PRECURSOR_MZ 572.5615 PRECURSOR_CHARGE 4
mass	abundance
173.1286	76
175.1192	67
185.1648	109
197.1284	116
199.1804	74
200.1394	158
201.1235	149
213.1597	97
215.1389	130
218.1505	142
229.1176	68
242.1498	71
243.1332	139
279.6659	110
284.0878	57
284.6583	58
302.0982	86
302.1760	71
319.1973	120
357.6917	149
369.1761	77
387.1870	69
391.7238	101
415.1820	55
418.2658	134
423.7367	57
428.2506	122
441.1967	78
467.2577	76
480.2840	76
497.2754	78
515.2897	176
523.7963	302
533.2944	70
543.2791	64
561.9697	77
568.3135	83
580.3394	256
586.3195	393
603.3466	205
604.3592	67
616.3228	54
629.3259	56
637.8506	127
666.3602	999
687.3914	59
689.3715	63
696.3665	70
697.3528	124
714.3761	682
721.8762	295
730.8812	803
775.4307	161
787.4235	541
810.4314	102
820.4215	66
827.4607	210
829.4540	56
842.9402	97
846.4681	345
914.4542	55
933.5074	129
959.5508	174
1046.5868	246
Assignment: AKLDGVQLEGDLSLADKDVTAK isolated at M+1 [90%]
Modified residues: none | Share of listed intensity explained: 12% | Protein: Protein AHNAK2 (AHNAK2, Q8IVF2) | Position in protein: 4108-4129 | Taxon: Homo sapiens | Residues the ladder does not order: A1-K2, L3-D4, G5-K17, A21-K22
Identified fragments: b2+ 200.1394, y2-NH3+ 201.1235, y2+ 218.1505, y4+ 418.2658, b4+ 428.2506, y3+ 319.1973, y16-H2O++ 842.9402, b10-H2O++ 497.2754, b5-H2O+ 467.2577, y5+ 533.2944, y20+++ 696.3665

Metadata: Sample species: Homo sapiens. Sample details: material: glioblastoma cell line cells. Fragmentation = HCD.